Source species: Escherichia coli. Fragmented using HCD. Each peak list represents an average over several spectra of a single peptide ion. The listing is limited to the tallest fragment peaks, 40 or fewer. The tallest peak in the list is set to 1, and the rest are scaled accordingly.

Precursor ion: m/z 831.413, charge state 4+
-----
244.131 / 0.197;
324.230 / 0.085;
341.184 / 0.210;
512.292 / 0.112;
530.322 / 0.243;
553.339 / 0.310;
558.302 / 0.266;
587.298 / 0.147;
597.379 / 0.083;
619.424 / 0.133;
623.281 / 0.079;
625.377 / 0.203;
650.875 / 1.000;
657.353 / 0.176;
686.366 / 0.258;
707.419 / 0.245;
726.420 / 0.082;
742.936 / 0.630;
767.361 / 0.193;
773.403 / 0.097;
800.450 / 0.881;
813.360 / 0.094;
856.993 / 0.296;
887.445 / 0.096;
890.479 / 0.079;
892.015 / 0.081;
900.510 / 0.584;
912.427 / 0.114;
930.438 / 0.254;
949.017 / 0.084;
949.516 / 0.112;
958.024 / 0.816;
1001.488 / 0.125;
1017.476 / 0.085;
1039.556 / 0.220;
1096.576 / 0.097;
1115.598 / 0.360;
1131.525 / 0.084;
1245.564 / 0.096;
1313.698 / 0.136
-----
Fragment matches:
int. PRDAF	587.298
b(11)^2	623.281
y(13)^2	650.875
int. PRDAFV	686.366
y(14)^2	707.419
y(15)^2	742.936
y(16)^2	800.450
b(7)-H2O	813.360
y(17)^2	856.993
y(18)^2	900.510
b(8)-H2O	912.427
b(8)	930.438
y(19)-H2O^2	949.017
y(19)-NH3^2	949.516
y(19)^2	958.024
b(9)	1017.476
y(20)^2	1039.556
y(21)^2	1096.576
b(10)	1131.525
b(11)	1245.564
Top hit: EDPRDAFVSNNYDSLDALPAGSIVGTSSLRR
Estimated probability: 90%
Molecular formula: C141H224N42O51
Share of listed intensity explained: 65%
Bonds covered: 11 of 30